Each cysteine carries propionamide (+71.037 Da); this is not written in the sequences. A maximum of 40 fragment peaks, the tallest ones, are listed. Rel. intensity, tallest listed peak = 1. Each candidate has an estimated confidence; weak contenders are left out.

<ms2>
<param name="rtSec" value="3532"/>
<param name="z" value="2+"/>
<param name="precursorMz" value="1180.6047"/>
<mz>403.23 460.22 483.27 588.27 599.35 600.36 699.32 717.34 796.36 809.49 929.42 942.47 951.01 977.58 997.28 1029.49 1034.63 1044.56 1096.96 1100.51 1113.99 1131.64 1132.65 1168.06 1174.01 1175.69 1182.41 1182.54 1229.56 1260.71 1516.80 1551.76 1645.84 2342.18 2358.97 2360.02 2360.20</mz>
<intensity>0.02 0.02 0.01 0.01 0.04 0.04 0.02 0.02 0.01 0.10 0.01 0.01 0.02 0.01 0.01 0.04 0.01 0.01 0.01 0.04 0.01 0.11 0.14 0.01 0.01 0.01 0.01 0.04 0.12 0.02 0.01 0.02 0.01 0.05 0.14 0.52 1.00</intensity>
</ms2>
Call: TCIAQQQGGAAEPGPAPIPVEVR
Certainty: good
Mods: only the fixed ones
Molecular formula: C101H166N30O33S
Precursor mass error: -0.2 ppm
Share of listed intensity explained: 64%
Bond coverage: 10 of 22
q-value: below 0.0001
Precursor neutral mass: 2359.195 Da
Residues whose order the peaks leave open: T1-A4, G8-A10, P13-G14, P15-A16, P17-I18, P19-V20, E21-R23
Assigned peaks: y3+ at 403.23, y5+ at 599.35, y7+ at 809.49, y9+ at 977.58, y11+ at 1131.64, y12+ at 1260.71, y16+ at 1516.80, y19++ at 951.01, b4+ at 460.22, b5+ at 588.27, b10+ at 1029.49, b11+ at 1100.51, b12+ at 1229.56, y19-NH3++ at 942.47, b6-NH3+ at 699.32, parent+ at 2360.20, y11+ isotope at 1132.65

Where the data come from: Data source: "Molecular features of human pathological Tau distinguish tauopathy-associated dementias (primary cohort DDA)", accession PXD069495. The sample was sourced from Homo sapiens. Experimental condition: material: cerebral cortex; clinical group: chronic traumatic encephalopathy; extract: sarkosyl-insoluble fraction. Proteins were digested with trypsin. The instrument in this experiment was timsTOF Pro.